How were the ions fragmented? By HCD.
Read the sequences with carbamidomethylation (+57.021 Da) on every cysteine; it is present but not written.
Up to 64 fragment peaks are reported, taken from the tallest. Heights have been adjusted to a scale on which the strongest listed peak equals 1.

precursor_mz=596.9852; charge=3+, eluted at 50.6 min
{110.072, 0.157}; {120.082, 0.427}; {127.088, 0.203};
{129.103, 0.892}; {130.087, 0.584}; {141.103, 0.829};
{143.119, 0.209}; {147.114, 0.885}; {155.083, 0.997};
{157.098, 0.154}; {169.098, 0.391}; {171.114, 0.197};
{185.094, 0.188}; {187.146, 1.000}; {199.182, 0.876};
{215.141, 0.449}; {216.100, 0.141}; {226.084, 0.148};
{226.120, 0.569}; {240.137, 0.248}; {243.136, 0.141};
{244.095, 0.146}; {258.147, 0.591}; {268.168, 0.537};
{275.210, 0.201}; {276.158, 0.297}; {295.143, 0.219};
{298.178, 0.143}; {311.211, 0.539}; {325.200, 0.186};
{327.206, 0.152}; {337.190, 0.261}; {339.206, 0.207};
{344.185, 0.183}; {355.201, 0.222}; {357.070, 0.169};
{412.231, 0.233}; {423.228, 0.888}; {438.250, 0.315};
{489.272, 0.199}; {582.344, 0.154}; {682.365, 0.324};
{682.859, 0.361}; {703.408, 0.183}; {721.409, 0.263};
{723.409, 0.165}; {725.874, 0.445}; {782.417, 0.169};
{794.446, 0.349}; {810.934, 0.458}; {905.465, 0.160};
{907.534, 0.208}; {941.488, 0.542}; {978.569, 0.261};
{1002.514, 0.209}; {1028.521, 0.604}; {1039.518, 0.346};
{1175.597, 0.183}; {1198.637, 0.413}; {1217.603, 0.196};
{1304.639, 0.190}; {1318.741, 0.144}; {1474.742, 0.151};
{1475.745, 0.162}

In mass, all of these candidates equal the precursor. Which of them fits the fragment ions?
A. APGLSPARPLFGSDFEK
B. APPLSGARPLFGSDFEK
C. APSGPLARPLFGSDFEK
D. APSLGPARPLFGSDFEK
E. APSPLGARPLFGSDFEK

Option A, APGLSPARPLFGSDFEK. Matching the b and y ions to the spectrum gives 11 for A, 6 for B, 6 for C, 7 for D and 6 for E.

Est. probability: 99%
Fragment assignments:
147.11 → y1
276.16 → y2
423.23 → y3
1039.52 → y9
682.37 → y12++
725.87 → y13++
782.42 → y14++
810.93 → y15++
169.10 → b2
226.12 → b3
339.21 → b4
129.10 → y1-H2O
130.09 → y1-NH3
258.15 → y2-H2O
141.10 → a2
311.21 → a4
268.17 → internal PGL
298.18 → internal LSP
325.20 → internal PAR
355.20 → internal PGLS
412.23 → internal SPAR
120.08 → imm(F)